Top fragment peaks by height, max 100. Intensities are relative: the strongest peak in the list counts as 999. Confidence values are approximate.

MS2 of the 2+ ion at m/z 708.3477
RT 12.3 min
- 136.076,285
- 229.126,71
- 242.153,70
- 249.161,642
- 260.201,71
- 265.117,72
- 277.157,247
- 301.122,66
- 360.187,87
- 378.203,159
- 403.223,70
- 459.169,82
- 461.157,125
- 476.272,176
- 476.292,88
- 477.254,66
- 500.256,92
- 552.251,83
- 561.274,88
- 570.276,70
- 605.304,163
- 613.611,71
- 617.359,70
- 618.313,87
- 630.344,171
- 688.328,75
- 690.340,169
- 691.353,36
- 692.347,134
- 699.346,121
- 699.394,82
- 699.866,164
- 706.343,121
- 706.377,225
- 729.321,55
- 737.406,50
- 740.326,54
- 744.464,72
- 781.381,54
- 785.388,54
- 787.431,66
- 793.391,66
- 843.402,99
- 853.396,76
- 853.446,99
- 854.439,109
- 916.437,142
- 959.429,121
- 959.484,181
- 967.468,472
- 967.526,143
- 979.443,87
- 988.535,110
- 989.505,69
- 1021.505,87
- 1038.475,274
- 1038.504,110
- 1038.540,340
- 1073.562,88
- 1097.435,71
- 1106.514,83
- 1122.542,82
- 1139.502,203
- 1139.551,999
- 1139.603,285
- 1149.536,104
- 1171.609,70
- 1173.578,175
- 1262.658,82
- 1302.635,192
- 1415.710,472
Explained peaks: 260.201 -> y2 | 476.272 -> y4 | 605.304 -> y5 | 853.446 -> y7 | 967.468 -> y8 | 1038.504 -> y9 | 1139.551 -> y10 | 570.276 -> y10 2+ | 1302.635 -> y11 | 277.157 -> b2 | 378.203 -> b3 | 1122.542 -> y10-NH3 | 561.274 -> y10-H2O 2+ | 360.187 -> b3-H2O | 692.347 -> b6-H2O | 793.391 -> b7-H2O | 1139.502 -> b10-NH3 | 249.161 -> a2 | 699.346 -> parent-H2O 2+ | 1415.710 -> parent | 265.117 -> internal-YT | 136.076 -> Y immonium
Putative IDs:
* LYTANFTESELK (0.90)
Chemical formula: C64H98N14O22
Precursor mass error: -12.1 ppm
Share of listed intensity explained: 49%

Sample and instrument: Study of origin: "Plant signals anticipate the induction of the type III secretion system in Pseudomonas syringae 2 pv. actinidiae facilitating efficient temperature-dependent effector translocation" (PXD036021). Species: Pseudomonas syringae. Proteins were subjected to digestion with trypsin. The measurements were made on TripleTOF 5600.